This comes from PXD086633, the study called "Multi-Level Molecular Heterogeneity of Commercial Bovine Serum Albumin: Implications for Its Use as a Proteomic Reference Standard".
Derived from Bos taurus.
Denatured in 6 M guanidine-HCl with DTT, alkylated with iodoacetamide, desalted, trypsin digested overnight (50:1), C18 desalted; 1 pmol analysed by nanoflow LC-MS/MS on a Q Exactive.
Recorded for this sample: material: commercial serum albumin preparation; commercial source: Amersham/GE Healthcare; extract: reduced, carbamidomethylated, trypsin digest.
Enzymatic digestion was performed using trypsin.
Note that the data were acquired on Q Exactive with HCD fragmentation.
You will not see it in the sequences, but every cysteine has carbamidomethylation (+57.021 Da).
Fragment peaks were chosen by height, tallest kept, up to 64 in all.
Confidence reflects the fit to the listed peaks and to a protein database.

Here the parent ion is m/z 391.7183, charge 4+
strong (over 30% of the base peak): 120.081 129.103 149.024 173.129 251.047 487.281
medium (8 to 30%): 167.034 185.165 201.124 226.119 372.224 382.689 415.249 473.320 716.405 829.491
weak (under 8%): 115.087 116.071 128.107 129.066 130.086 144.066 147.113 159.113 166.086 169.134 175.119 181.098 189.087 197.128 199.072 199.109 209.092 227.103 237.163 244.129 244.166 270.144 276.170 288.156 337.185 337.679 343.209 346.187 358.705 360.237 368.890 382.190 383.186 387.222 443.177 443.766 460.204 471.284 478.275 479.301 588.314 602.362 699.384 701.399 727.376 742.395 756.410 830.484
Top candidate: KDTDFKLNELRGK
Reliability: very high
Not ruled out: n/a
Mods: none
Calculated mass: 1562.8417 Da
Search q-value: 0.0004
Species: Bos taurus
Neutral mass: 1562.844 Da
Peaks accounted for:
147.113: y1
360.237: y3
473.320: y4
237.163: y4++
602.362: y5
716.405: y6
358.705: y6++
829.491: y7
415.249: y7++
479.301: y8++
368.890: y9+++
244.129: b2
460.204: b4
129.103: y1-H2O
130.086: y1-NH3
343.209: y3-NH3
699.384: y6-NH3
226.119: b2-H2O
227.103: b2-NH3
443.177: b4-NH3
120.081: imm(F)